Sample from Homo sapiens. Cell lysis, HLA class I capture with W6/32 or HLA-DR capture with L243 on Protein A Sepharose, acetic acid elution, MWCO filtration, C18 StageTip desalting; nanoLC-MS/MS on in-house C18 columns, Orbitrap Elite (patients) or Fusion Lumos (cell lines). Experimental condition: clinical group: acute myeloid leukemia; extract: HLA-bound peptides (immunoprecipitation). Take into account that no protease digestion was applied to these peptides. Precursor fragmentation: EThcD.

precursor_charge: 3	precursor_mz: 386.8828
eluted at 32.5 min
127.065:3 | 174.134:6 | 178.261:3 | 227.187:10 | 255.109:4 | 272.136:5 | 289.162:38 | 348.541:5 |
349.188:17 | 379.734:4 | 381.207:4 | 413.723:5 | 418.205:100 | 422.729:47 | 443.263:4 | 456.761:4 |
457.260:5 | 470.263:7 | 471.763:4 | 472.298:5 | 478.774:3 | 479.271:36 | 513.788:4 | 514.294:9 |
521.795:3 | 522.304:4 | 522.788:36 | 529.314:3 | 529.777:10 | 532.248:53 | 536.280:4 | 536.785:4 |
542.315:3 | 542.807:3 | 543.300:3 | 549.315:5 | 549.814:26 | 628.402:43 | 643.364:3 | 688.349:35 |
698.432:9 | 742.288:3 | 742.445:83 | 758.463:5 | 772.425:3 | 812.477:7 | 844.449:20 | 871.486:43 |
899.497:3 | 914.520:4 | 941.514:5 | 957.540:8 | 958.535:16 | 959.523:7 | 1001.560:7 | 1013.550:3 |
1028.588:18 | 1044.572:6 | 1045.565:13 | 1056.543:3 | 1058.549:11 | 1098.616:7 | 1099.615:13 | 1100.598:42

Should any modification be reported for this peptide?
Negative.

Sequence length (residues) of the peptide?
Length: 9 residues.

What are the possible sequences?
#1 DRENRRISI (0.99)

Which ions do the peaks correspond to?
[(758.463, "y6"), (379.734, "y6++"), (522.304, "y8++"), (348.541, "y8+++"), (472.298, "z4"), (628.402, "z5"), (742.445, "z6"), (871.486, "z7"), (514.294, "z8++"), (272.136, "b2"), (289.162, "c2"), (418.205, "c3"), (532.248, "c4"), (688.349, "c5"), (844.449, "c6"), (422.729, "c6++"), (957.540, "c7"), (479.271, "c7++"), (1044.572, "c8"), (522.788, "c8++"), (255.109, "b2-NH3"), (381.207, "prec-NH3+++")]